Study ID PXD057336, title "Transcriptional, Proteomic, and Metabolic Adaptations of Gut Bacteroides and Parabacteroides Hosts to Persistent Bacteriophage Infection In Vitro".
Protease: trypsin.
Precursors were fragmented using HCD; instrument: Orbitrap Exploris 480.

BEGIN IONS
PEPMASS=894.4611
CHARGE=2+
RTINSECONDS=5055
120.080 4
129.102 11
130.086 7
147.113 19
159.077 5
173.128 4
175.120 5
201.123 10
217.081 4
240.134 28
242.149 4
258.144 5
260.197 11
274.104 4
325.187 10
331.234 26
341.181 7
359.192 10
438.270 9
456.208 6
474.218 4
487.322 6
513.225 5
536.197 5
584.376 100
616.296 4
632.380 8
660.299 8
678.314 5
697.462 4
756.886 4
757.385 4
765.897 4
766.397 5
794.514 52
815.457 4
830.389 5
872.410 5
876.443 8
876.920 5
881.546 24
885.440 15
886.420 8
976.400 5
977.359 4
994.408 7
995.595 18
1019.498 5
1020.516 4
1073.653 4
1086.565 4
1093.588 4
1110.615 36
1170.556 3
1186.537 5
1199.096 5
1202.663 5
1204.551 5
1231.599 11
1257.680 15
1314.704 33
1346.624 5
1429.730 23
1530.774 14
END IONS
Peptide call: GTVTDGFDNSPLPGVAIK [99%]
Molecular formula: C79H126N20O27
Mass error: -1.4 ppm
Matched intensity: 82%
Backbone bonds with an ion: 15 of 17
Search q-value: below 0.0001
Order not shown by the fragments: G1-T2, G14-V15
Identified fragments:
147.113 y1 +K
260.197 y2 +I
331.234 y3 +A
487.322 y5 +GV
584.376 y6 +P
697.462 y7 +L
794.514 y8 +P
881.546 y9 +S
995.595 y10 +N
1110.615 y11 +D
1257.680 y12 +F
1314.704 y13 +G
1429.730 y14 +D
1530.774 y15 +T
765.897 y15++
159.077 b2 +GT
258.144 b3 +V
359.192 b4 +T
474.218 b5 +D
678.314 b7 +GF
994.408 b10 +DNS
1204.551 b12 +PL
129.102 y1-H2O
130.086 y1-NH3
1093.588 y11-NH3
756.886 y15-H2O++
757.385 y15-NH3++
240.134 b3-H2O
341.181 b4-H2O
456.208 b5-H2O
513.225 b6-H2O
660.299 b7-H2O
976.400 b10-H2O
1186.537 b12-H2O
173.128 internal TV-CO
201.123 internal TV
217.081 internal TD
274.104 internal TDG
325.187 internal PGVA
438.270 internal PGVAI
120.080 immonium F
766.397 y15++ isotope